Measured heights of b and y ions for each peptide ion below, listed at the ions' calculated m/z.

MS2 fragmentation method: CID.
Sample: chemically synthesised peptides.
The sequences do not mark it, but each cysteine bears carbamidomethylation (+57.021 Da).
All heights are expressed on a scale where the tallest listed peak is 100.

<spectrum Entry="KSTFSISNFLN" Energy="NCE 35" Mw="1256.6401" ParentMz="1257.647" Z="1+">
<peaks>
<p mz="1125.594" intensity="100" ann="b10"/>
<p mz="1012.510" intensity="42" ann="b9"/>
<p mz="664.366" intensity="19" ann="b6"/>
<p mz="865.441" intensity="12" ann="b8"/>
<p mz="751.398" intensity="6" ann="b7"/>
<p mz="794.404" intensity="4" ann="y7"/>
<p mz="1129.552" intensity="4" ann="y10"/>
<p mz="941.473" intensity="4" ann="y8"/>
<p mz="464.250" intensity="3" ann="b4"/>
<p mz="1042.520" intensity="3" ann="y9"/>
<p mz="551.282" intensity="2" ann="b5"/>
<p mz="594.288" intensity="2" ann="y5"/>
<p mz="707.372" intensity="1" ann="y6"/>
<p mz="507.256" intensity="1" ann="y4"/>
<p mz="393.213" intensity="1" ann="y3"/>
</peaks>
</spectrum>

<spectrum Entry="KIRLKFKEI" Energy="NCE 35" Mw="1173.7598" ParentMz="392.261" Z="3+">
<peaks>
<p mz="523.840" intensity="100" ann="y8 2+"/>
<p mz="457.819" intensity="17" ann="b7 2+"/>
<p mz="467.298" intensity="16" ann="y7 2+"/>
<p mz="132.102" intensity="6" ann="y1"/>
<p mz="536.308" intensity="5" ann="y4"/>
<p mz="511.371" intensity="3" ann="b4"/>
<p mz="320.237" intensity="3" ann="b5 2+"/>
<p mz="268.658" intensity="2" ann="y4 2+"/>
<p mz="786.535" intensity="2" ann="b6"/>
<p mz="261.145" intensity="1" ann="y2"/>
<p mz="199.647" intensity="1" ann="b3 2+"/>
<p mz="398.287" intensity="1" ann="b3"/>
<p mz="332.705" intensity="1" ann="y5 2+"/>
<p mz="639.466" intensity="1" ann="b5"/>
<p mz="256.189" intensity="1" ann="b4 2+"/>
<p mz="664.403" intensity="1" ann="y5"/>
<p mz="777.487" intensity="1" ann="y6"/>
<p mz="393.771" intensity="1" ann="b6 2+"/>
<p mz="242.186" intensity="1" ann="b2"/>
<p mz="933.588" intensity="1" ann="y7"/>
<p mz="914.630" intensity="1" ann="b7"/>
<p mz="389.239" intensity="1" ann="y3"/>
<p mz="389.247" intensity="1" ann="y6 2+"/>
<p mz="195.123" intensity="1" ann="y3 2+"/>
</peaks>
</spectrum>

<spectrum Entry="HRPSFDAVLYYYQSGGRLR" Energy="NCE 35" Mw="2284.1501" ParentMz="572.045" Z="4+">
<peaks>
<p mz="631.817" intensity="100" ann="y10 2+"/>
<p mz="632.320" intensity="100" ann="y16 3+"/>
<p mz="688.359" intensity="80" ann="y11 2+"/>
<p mz="550.286" intensity="55" ann="y9 2+"/>
<p mz="455.730" intensity="39" ann="b8 2+"/>
<p mz="406.196" intensity="31" ann="b7 2+"/>
<p mz="512.272" intensity="23" ann="b9 2+"/>
<p mz="554.286" intensity="18" ann="y14 3+"/>
<p mz="737.894" intensity="16" ann="y12 2+"/>
<p mz="773.412" intensity="16" ann="y13 2+"/>
<p mz="773.438" intensity="16" ann="y7"/>
<p mz="468.754" intensity="15" ann="y8 2+"/>
<p mz="811.385" intensity="14" ann="b7"/>
<p mz="370.677" intensity="13" ann="b6 2+"/>
<p mz="910.453" intensity="11" ann="b8"/>
<p mz="675.336" intensity="11" ann="b11 2+"/>
<p mz="593.804" intensity="10" ann="b10 2+"/>
<p mz="558.347" intensity="9" ann="y5"/>
<p mz="716.704" intensity="6" ann="y18 3+"/>
<p mz="740.347" intensity="5" ann="b6"/>
<p mz="830.926" intensity="4" ann="y14 2+"/>
<p mz="664.671" intensity="4" ann="y17 3+"/>
<p mz="459.242" intensity="3" ann="y11 3+"/>
<p mz="294.167" intensity="3" ann="b2"/>
<p mz="1023.537" intensity="3" ann="b9"/>
<p mz="756.867" intensity="3" ann="b12 2+"/>
<p mz="492.265" intensity="2" ann="y12 3+"/>
<p mz="421.547" intensity="2" ann="y10 3+"/>
<p mz="625.320" intensity="2" ann="b5"/>
<p mz="614.625" intensity="2" ann="b16 3+"/>
<p mz="645.379" intensity="2" ann="y6"/>
<p mz="504.914" intensity="2" ann="b12 3+"/>
<p mz="704.353" intensity="2" ann="b18 3+"/>
<p mz="444.304" intensity="2" ann="y3"/>
<p mz="501.326" intensity="2" ann="y4"/>
<p mz="387.222" intensity="2" ann="y7 2+"/>
<p mz="313.164" intensity="1" ann="b5 2+"/>
<p mz="478.252" intensity="1" ann="b4"/>
<p mz="603.309" intensity="1" ann="y15 3+"/>
<p mz="367.193" intensity="1" ann="y9 3+"/>
<p mz="450.559" intensity="1" ann="b11 3+"/>
<p mz="996.502" intensity="1" ann="y17 2+"/>
<p mz="864.412" intensity="1" ann="b14 2+"/>
<p mz="304.156" intensity="1" ann="b8 3+"/>
<p mz="323.193" intensity="1" ann="y6 2+"/>
<p mz="820.896" intensity="1" ann="b13 2+"/>
<p mz="175.119" intensity="1" ann="y1"/>
<p mz="391.220" intensity="1" ann="b3"/>
<p mz="1186.600" intensity="1" ann="b10"/>
<p mz="288.203" intensity="1" ann="y2"/>
<p mz="576.611" intensity="1" ann="b14 3+"/>
<p mz="396.205" intensity="1" ann="b10 3+"/>
<p mz="247.454" intensity="1" ann="b6 3+"/>
<p mz="271.133" intensity="1" ann="b7 3+"/>
<p mz="209.112" intensity="1" ann="b5 3+"/>
<p mz="999.484" intensity="1" ann="b17 2+"/>
<p mz="251.166" intensity="1" ann="y4 2+"/>
<p mz="936.501" intensity="1" ann="y8"/>
<p mz="222.656" intensity="1" ann="y3 2+"/>
<p mz="196.114" intensity="1" ann="b3 2+"/>
</peaks>
</spectrum>

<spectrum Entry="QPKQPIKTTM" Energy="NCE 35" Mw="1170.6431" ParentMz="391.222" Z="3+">
<peaks>
<p mz="345.696" intensity="100" ann="y6 2+"/>
<p mz="480.249" intensity="72" ann="y4"/>
<p mz="150.058" intensity="24" ann="y1"/>
<p mz="511.803" intensity="22" ann="b9 2+"/>
<p mz="354.214" intensity="18" ann="b3"/>
<p mz="690.385" intensity="15" ann="y6"/>
<p mz="346.708" intensity="9" ann="b6 2+"/>
<p mz="352.154" intensity="6" ann="y3"/>
<p mz="482.272" intensity="6" ann="b4"/>
<p mz="226.119" intensity="6" ann="b2"/>
<p mz="522.299" intensity="5" ann="y9 2+"/>
<p mz="593.333" intensity="4" ann="y5"/>
<p mz="692.409" intensity="3" ann="b6"/>
<p mz="409.726" intensity="3" ann="y7 2+"/>
<p mz="251.106" intensity="2" ann="y2"/>
<p mz="241.640" intensity="2" ann="b4 2+"/>
<p mz="473.773" intensity="2" ann="y8 2+"/>
<p mz="290.166" intensity="1" ann="b5 2+"/>
<p mz="297.170" intensity="1" ann="y5 2+"/>
<p mz="461.279" intensity="1" ann="b8 2+"/>
<p mz="818.444" intensity="1" ann="y7"/>
<p mz="820.504" intensity="1" ann="b7"/>
</peaks>
</spectrum>